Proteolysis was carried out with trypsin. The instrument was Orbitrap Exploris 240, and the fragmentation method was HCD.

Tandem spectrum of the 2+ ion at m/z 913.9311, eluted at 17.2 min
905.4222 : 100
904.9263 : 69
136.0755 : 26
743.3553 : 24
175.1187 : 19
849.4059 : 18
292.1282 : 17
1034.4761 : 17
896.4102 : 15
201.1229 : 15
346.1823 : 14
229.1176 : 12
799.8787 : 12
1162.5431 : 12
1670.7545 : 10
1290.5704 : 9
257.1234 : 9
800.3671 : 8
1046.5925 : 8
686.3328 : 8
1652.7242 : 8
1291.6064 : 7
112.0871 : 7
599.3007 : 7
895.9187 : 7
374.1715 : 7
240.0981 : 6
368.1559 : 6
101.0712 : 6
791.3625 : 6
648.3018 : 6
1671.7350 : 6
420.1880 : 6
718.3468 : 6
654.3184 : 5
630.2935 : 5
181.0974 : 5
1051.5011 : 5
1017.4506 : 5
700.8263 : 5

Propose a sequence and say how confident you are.
#1 EVYQQQQYGSGGRGNR: 0.99

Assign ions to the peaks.
parent-NH3++ at 905.4222, parent-H2O++ at 904.9263, Imm-Y at 136.0755, y8-NH3+ at 743.3553, y1+ at 175.1187, y15++ at 849.4059, int(YQ) at 292.1282, y10-NH3+ at 1034.4761, a2+ at 201.1229, y3+ at 346.1823, b2+ at 229.1176, y14++ at 799.8787, y11-NH3+ at 1162.5431, y12-NH3+ at 1290.5704, int(QQ) at 257.1234, y7-NH3+ at 686.3328, b15+ at 1652.7242, Imm-R-NH3 at 112.0871, y6-NH3+ at 599.3007, b3-H2O+ at 374.1715, Imm-Q at 101.0712, y14-NH3++ at 791.3625, b5+ at 648.3018, int(YQQ) at 420.1880, y13++ at 718.3468, y12++ at 654.3184, b5-H2O+ at 630.2935, y10+ at 1051.5011

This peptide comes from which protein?
Heterogeneous nuclear ribonucleoprotein A/B (HNRNPAB, Q99729), residues 233 to 248.

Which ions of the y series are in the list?
y1, y3, y10, y12, y13, y14 and y15.

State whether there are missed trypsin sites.
1 found, after R13.

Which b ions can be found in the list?
b2, b5 and b15.